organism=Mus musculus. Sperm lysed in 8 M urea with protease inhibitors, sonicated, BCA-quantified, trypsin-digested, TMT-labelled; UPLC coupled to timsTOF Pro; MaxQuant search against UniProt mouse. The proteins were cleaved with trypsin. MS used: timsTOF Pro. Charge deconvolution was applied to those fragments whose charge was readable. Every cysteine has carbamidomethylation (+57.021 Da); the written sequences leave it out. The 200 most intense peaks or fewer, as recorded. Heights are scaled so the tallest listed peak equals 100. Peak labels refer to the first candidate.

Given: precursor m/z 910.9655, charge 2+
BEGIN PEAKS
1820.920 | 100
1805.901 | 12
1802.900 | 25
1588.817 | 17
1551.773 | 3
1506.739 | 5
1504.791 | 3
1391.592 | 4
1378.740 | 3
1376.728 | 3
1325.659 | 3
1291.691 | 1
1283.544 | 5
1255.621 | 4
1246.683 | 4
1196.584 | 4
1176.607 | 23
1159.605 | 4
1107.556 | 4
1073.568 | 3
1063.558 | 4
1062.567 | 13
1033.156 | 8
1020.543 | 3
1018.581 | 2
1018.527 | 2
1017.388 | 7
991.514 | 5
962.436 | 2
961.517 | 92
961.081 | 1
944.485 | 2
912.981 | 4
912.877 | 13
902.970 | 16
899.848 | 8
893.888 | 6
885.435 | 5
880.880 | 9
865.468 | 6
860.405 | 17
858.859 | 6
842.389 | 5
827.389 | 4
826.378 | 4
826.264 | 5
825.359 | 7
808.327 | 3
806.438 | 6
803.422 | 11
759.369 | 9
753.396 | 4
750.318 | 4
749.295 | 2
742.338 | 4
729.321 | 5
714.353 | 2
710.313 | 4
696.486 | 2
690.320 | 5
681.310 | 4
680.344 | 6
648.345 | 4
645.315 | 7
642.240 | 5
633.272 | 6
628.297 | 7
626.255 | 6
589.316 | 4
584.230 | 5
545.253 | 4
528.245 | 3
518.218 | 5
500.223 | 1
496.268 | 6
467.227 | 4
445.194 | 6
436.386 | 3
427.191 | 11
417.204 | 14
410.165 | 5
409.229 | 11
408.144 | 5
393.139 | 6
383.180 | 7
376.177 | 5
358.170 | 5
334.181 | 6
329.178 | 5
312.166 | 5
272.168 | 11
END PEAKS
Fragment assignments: 272.168 y2; 409.229 y3; 496.268 y4; 961.517 y9; 1062.567 y10; 1176.607 y11; 1376.728 y13; 1504.791 y14; 803.422 y15(2+); 445.194 b4; 645.315 b6; 759.369 b7; 860.405 b8; 1325.659 b13; 944.485 y9-17; 1159.605 y11-17; 680.344 y13-17(2+); 1588.817 y15-17; 427.191 b4-18; 628.297 b6-17; 742.338 b7-17; 842.389 b8-18; 1820.920 prec; 329.178 internal QSL; 358.170 internal QTQ
Candidate: SQTQSLNTPGPTLSHPR
ID confidence: 0.99
Other candidates: -
Modified residues: none
Share of listed intensity explained: 52%
Species: Mus musculus
Observed mass: 1819.916 Da